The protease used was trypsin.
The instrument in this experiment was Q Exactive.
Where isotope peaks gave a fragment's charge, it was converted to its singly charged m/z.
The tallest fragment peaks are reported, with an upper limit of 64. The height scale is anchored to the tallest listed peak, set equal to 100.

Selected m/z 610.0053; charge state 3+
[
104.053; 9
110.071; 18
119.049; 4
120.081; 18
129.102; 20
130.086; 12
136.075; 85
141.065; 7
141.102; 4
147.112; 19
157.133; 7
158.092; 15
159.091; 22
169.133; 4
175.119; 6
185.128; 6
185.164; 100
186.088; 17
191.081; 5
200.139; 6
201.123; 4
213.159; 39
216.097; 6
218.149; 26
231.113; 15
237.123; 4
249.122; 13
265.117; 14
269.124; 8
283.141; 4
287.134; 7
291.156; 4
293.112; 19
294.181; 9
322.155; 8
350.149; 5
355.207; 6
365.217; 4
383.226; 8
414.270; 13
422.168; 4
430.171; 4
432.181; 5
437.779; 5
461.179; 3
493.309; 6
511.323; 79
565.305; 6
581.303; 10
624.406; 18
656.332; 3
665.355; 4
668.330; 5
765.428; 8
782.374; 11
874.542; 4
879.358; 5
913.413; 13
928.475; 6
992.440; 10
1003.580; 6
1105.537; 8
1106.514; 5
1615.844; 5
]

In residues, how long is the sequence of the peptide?
16 residues.

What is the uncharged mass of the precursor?
Neutral mass = 3 × (m/z − 1.00728) = 1826.994 Da.

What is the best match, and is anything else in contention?
VLANTYYEHILPPVAK
Confidence in the match: 99%

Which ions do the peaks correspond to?
110.071 → imm. H
129.102 → y1-18
130.086 → y1-17
136.075 → imm. Y
147.112 → y1
157.133 → internal-LA-28
158.092 → internal-AN-28
185.128 → internal-LA
185.164 → a2
186.088 → internal-AN
200.139 → y2-18
201.123 → y2-17
213.159 → b2
216.097 → internal-NT
218.149 → y2
237.123 → internal-TY-28
265.117 → internal-TY
269.124 → internal-ANT-18
287.134 → internal-ANT
293.112 → internal-YE
294.181 → internal-PPV
365.217 → internal-PPVA
414.270 → y4
430.171 → internal-YEH
437.779 → y8^2
511.323 → y5
624.406 → y6
665.355 → y11^2
874.542 → y8
1615.844 → y14

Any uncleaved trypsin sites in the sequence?
The peptide contains none.

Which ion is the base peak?
The signal at m/z 185.164 corresponds to a2, namely the first 2 residues (VL), charge 1+, minus CO.